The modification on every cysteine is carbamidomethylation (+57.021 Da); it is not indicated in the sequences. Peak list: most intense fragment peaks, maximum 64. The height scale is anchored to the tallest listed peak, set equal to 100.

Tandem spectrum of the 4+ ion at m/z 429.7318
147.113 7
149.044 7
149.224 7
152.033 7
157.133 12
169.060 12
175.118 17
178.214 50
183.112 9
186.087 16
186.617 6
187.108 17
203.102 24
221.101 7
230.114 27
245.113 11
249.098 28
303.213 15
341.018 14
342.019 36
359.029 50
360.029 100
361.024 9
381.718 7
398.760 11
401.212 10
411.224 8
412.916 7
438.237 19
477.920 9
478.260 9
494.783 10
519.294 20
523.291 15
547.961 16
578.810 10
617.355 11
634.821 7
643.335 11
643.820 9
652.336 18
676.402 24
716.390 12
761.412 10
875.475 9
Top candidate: GQVKEEGINK(gg)SEKR, probability 99%
Modified residues: a diglycine remnant of ubiquitin on K10 | Elemental formula: C70H122N24O26 | Backbone bonds with an ion: 10 of 13 | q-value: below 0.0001 | Precursor neutral mass: 1714.898 Da
Explained peaks:
169.060 b(2)-NH3
175.118 y(1)
186.087 b(2)
303.213 y(2)
438.237 y(6)(2+)
477.920 y(11)(3+)
494.783 y(7)(2+)
519.294 y(4)
523.291 y(8)(2+)
578.810 y(9)-H2O(2+)
643.335 y(10)-H2O(2+)
643.820 y(10)-NH3(2+)
652.336 y(10)(2+)
716.390 y(11)(2+)
761.412 y(5)
875.475 y(6)

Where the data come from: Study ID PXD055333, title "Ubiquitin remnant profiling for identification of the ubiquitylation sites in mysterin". Taxon: Homo sapiens. Digestion protease: trypsin. Mass spectrometer: Orbitrap Fusion Lumos. Fragmentation method: HCD.